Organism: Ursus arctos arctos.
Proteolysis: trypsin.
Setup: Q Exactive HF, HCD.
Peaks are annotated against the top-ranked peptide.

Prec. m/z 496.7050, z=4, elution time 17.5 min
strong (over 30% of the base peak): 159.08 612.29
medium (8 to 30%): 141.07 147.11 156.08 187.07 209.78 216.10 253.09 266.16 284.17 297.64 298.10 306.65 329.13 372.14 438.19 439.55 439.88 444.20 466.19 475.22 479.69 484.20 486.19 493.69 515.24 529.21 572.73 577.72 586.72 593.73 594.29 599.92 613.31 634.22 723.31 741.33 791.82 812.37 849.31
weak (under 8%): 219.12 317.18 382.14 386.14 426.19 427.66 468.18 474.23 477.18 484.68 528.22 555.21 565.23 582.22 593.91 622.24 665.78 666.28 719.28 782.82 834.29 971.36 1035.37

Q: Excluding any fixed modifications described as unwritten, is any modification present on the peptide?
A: Yes, it has carbamidomethylation on C15.

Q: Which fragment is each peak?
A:
y1 147.11
a2 159.08
b2 187.07
internal SQ 216.10
internal HD 253.09
y2-H2O 266.16
y2 284.17
internal C[+57.0215]H 298.10
y5^2 306.65
internal PAC[+57.0215] 329.13
internal DHE 382.14
y3-H2O 426.19
y3 444.20
internal PAC[+57.0215]H 466.19
y8^2 475.22
y4 515.24
y13^3 528.22
b10-H2O^2 577.72
b10^2 586.72
y15^3 599.92
y5 612.29
b11^2 622.24
y11^2 665.78
y11^2 iso1 666.28
y6 741.33
y13-H2O^2 782.82
y13^2 791.82
y7 812.37
b9 1035.37

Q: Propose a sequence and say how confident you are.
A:
1. DASQHDHEDHAEPAC[+57.0215]HK (99%)